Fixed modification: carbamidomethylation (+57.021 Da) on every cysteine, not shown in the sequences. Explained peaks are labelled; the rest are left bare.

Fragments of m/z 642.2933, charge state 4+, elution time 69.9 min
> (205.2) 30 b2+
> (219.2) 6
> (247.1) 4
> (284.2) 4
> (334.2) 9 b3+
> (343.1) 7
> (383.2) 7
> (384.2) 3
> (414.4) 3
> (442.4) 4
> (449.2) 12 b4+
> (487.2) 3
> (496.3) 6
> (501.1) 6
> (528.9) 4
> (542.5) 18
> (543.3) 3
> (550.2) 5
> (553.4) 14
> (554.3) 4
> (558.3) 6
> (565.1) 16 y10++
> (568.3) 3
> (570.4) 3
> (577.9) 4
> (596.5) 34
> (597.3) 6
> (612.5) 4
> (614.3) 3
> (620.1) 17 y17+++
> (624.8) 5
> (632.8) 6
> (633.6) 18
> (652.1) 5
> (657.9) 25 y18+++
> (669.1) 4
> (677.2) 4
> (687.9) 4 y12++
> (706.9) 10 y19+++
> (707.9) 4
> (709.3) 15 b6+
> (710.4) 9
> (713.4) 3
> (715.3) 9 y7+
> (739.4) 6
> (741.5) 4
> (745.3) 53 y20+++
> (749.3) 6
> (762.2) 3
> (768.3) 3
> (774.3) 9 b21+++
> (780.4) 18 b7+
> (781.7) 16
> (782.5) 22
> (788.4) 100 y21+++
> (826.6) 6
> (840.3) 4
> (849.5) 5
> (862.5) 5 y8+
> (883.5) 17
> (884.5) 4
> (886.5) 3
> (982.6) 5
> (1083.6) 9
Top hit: GFEDFLAGFHAMDEHFATAEPAR
Confidence in the match: near certain, 99%
Other candidates: none found
Modifications: none; Monoisotopic mass: 2565.1383 Da; Precursor mass error: +2.3 ppm; Bond coverage: 11 of 22; Protein: Glucose-6-phosphate isomerase (pgi, A0A9X5R2Z1); Residues: 303-325

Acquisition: Sample from Cutibacterium granulosum DSM 20700. Digestion was done with trypsin. Note that the data were acquired on Orbitrap Fusion Lumos with CID fragmentation. Fragment tolerance: 0.5 m/z.